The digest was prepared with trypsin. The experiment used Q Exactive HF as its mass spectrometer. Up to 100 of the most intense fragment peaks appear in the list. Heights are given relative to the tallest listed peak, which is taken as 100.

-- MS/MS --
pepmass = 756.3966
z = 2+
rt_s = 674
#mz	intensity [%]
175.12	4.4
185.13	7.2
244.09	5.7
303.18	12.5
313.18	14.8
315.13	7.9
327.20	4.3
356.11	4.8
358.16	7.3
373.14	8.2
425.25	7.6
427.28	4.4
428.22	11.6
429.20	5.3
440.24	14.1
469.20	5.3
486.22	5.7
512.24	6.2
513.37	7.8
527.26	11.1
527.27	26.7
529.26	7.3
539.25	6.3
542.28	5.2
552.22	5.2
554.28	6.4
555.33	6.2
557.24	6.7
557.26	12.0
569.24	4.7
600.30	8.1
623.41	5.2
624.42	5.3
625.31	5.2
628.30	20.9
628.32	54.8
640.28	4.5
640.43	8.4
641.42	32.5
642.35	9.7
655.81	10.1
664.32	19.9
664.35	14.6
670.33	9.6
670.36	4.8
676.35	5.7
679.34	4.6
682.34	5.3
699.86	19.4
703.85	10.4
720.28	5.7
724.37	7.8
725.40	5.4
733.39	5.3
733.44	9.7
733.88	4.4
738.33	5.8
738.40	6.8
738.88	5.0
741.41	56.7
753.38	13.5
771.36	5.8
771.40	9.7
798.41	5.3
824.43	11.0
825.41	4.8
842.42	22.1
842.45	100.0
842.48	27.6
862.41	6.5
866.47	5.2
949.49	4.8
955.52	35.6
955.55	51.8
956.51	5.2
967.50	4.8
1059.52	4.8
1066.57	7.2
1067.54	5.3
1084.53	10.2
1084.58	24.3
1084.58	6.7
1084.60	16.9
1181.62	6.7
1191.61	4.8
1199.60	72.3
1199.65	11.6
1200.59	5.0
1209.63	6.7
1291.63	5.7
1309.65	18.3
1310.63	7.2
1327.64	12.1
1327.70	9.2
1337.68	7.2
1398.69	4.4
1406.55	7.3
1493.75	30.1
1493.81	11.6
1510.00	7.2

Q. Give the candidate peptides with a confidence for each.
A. LAQDELTLTSHQR
Conf.: 0.99

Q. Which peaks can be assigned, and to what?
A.
175.12	y1
303.18	y2
440.24	y3
527.27	y4
628.32	y5
741.41	y6
842.45	y7
955.52	y8
1084.58	y9
1199.60	y10
600.30	y10²⁺
1327.64	y11
664.32	y11²⁺
1398.69	y12
699.86	y12²⁺
185.13	b2
313.18	b3
428.22	b4
557.26	b5
670.33	b6
771.40	b7
1209.63	b11
1337.68	b12
724.37	y6-NH3
824.43	y7-H2O
825.41	y7-NH3
1066.57	y9-H2O
1067.54	y9-NH3
1309.65	y11-H2O
1310.63	y11-NH3
655.81	y11-NH3²⁺
539.25	b5-H2O
753.38	b7-H2O
866.47	b8-H2O
967.50	b9-H2O
1191.61	b11-H2O
642.35	a6
1181.62	a11
315.13	internal AQD